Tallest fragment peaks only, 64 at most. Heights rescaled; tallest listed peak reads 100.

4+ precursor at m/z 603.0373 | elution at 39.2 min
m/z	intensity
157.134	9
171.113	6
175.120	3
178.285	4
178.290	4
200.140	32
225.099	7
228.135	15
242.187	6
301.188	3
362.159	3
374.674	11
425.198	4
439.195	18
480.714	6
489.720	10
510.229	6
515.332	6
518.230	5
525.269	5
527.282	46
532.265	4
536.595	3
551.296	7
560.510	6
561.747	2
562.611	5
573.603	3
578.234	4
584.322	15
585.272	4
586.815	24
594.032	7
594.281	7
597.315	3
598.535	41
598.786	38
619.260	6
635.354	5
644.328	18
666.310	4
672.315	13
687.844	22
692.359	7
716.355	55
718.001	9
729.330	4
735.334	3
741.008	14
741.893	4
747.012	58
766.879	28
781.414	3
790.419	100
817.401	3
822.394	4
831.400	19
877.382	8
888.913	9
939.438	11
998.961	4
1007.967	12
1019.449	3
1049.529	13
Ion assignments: {"175.120": "y1", "515.332": "y5", "551.296": "y9++", "586.815": "y10++", "644.328": "y11++", "687.844": "y12++", "716.355": "y13++", "766.879": "y14++", "831.400": "y15++", "888.913": "y16++", "939.438": "y17++", "1007.967": "y18++", "672.315": "y18+++", "718.001": "y19+++", "747.012": "y20+++", "560.510": "y20++++", "171.113": "b2", "532.265": "b5", "374.674": "b7++", "877.382": "b8", "439.195": "b8++", "489.720": "b9++", "518.230": "b10++", "561.747": "b11++", "619.260": "b12++", "822.394": "y15-H2O++", "998.961": "y18-H2O++", "480.714": "b9-H2O++", "598.535": "precursor-H2O++++", "598.786": "precursor-NH3++++", "225.099": "int SH", "362.159": "int SHH"}
Best candidate: GISHHTDETGSDAWREDGLVAR, probability 0.99
Molecular formula: C100H153N33O37
Cleavages seen: 14 of 21
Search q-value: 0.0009
Source protein: Delta-aminolevulinic acid dehydratase (hemB, P0ACB2)
Location: 80-101
Measured neutral mass: 2408.120 Da
Residues the ladder does not order: G1-I2, W14-D17, G18-A21

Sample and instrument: Derived from Escherichia coli. Sample conditions: fraction: peptide SEC fraction 10. Protease for the digest: trypsin. Instrument used: Orbitrap Fusion Lumos. Fragmentation used: HCD.